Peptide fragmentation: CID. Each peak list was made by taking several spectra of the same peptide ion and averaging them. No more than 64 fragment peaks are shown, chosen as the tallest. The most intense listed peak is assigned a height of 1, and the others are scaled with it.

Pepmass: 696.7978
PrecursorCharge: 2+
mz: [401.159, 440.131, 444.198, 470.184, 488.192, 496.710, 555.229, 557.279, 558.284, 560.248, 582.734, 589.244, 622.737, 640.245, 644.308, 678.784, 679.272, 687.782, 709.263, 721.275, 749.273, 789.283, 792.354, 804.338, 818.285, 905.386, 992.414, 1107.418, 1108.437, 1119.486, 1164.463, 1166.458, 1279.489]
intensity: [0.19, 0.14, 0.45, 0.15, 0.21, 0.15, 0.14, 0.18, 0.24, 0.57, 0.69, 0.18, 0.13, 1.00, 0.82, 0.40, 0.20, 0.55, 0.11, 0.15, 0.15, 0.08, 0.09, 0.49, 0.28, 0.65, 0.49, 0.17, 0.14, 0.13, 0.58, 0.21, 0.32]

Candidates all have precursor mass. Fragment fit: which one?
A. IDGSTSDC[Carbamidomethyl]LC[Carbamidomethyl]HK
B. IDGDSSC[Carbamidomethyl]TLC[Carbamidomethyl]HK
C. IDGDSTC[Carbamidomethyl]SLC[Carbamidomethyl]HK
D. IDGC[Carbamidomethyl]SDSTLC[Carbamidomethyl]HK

C
How many b and y ions match? 7 for A, 12 for B, 15 for C and 7 for D.

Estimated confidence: secure, 99%
Fragment assignments: b4 at 401.159, y3 at 444.198, b5-H2O at 470.184, b5 at 488.192, y8++ at 496.710, y4 at 557.279, y10++ at 582.734, b6 at 589.244, y11++ at 640.245, y5 at 644.308, precursor-H2O++ at 687.782, a7 at 721.275, b7 at 749.273, y6 at 804.338, b8-H2O at 818.285, y7 at 905.386, y8 at 992.414, y10 at 1164.463, y11 at 1279.489